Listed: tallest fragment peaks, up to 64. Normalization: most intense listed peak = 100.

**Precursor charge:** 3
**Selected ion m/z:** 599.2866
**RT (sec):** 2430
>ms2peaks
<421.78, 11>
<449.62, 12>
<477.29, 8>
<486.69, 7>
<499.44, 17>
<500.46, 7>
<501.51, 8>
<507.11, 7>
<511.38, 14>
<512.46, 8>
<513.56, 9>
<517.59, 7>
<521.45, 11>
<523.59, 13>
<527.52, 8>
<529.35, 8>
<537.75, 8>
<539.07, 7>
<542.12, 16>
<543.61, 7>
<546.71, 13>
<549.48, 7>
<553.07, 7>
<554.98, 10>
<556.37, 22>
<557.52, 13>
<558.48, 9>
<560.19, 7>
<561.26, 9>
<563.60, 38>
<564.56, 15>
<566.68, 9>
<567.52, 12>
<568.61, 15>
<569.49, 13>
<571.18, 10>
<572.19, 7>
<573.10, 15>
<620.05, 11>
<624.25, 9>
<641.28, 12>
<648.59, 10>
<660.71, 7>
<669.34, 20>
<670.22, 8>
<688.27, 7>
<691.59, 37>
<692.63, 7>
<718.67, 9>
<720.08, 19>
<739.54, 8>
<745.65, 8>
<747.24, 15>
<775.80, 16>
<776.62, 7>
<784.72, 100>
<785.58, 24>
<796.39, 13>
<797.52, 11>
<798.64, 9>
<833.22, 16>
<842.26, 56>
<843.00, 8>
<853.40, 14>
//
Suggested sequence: LDETNRTLNDFD(cam)ASK [60%] / LDETNRTLND(cam)FDASK [10%]
Measured neutral mass: 1794.838 Da
Ion assignments for the first candidate:
477.29 y4
529.35 b9^2+
573.10 b5
624.25 y5
669.34 y11^2+
720.08 y12^2+
784.72 y13^2+
842.26 y14^2+
853.40 y7

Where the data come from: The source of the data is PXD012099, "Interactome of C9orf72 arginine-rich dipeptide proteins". The sample material stems from Drosophila melanogaster. Experimental condition: material: brain (adult neurons); genotype: elavGS-driven polyPR (90-100 repeats) with GSTAP tag; treatment: bait: polyPR; extract: tandem affinity purification (GSTAP). The protease here was trypsin. MS/MS on LTQ Orbitrap Velos, fragmentation by CID. Expect fragment mass errors of up to 0.5 m/z.